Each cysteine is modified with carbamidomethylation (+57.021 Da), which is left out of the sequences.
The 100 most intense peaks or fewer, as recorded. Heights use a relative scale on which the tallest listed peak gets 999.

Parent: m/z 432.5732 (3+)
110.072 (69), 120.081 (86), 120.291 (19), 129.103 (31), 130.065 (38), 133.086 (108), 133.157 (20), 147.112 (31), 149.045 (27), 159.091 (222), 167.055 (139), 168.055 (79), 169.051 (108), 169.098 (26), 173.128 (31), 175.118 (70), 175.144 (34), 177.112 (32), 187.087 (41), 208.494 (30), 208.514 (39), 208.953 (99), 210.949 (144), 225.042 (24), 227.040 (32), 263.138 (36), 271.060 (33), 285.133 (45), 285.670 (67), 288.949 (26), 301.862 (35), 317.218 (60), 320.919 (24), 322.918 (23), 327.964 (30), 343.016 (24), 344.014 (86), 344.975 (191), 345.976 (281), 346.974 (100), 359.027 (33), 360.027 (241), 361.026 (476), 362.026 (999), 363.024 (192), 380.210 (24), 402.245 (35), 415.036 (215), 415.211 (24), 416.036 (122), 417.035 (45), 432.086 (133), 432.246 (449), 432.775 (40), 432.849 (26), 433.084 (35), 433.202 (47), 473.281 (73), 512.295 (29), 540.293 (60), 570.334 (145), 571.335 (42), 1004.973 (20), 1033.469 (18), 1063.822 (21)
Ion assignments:
175.118 y1
402.245 y3
473.281 y4
570.334 y5
285.670 y5++
285.133 b2
540.293 b5
380.210 b3-H2O
512.295 a5
110.072 immonium H
120.081 immonium F
159.091 immonium W
571.335 y5 M+1
Putative peptide: HFLAAWPALNR
Assignment confidence: 0.99
PTMs: none; Elemental formula: C62H90N18O13; Theoretical neutral mass: 1294.6935 Da; Precursor neutral mass: 1294.698 Da; Stretches of unproven order: H1-F2, L3-A5, L9-N10

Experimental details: Digestion enzyme: trypsin. MS2 spectra: HCD, acquired on Q Exactive.